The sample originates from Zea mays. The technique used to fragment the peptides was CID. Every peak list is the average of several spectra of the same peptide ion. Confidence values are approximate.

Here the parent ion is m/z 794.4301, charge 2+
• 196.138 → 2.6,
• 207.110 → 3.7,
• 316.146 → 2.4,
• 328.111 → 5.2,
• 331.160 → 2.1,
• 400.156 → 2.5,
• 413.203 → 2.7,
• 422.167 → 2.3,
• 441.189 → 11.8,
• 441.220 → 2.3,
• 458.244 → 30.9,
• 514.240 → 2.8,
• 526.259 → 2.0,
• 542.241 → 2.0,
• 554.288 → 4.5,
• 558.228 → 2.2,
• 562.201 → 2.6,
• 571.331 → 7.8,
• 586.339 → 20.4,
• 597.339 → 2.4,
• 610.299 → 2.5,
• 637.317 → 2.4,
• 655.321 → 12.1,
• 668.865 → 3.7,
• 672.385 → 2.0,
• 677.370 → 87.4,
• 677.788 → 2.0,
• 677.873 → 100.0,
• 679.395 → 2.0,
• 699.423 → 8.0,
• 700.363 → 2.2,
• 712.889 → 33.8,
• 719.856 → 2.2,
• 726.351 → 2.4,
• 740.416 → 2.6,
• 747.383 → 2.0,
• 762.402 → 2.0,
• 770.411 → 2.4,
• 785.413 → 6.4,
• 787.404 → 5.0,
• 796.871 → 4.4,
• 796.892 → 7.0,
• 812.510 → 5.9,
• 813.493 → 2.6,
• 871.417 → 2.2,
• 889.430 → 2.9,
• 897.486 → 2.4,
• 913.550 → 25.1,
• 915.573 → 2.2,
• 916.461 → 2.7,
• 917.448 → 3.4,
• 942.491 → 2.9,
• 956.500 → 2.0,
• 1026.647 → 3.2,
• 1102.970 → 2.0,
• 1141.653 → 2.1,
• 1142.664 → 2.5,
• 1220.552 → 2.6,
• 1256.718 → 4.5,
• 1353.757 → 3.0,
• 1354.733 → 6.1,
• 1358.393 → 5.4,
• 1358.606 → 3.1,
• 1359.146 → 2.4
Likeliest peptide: YAPDDLTLLKPWR
Estimated probability: 99%
Molecular formula: C75H114N18O20; Calculated mass: 1586.8457 Da; Bonds covered: 10 of 12; Order not fixed by the main ion series: P11-R13
Labelled peaks:
458.244: y3
586.339: y4
699.423: y5
812.510: y6
913.550: y7
1026.647: y8
1141.653: y9
571.331: y9²⁺
1256.718: y10
1353.757: y11
677.370: y11²⁺
712.889: y12²⁺
562.201: b5
889.430: b8
441.220: y3-NH3
668.865: y11-NH3²⁺
871.417: b8-H2O
207.110: a2
785.413: prec-H2O²⁺
328.111: internal-PDD
441.189: internal-PDDL
542.241: internal-PDDLT
655.321: internal-PDDLTL
677.873: y11²⁺ 13C
1142.664: y9 13C